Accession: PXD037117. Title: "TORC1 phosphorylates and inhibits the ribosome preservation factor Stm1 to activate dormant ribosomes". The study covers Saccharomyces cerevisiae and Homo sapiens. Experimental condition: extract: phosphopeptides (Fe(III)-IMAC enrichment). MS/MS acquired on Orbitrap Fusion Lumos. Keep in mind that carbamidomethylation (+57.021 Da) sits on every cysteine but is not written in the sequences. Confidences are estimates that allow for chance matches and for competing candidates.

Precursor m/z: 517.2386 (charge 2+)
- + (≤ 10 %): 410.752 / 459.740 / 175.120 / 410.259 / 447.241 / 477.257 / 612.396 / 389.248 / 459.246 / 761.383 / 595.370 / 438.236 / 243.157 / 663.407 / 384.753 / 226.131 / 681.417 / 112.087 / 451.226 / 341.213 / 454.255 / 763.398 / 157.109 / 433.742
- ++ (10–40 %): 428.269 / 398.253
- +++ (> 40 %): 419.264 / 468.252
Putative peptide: none found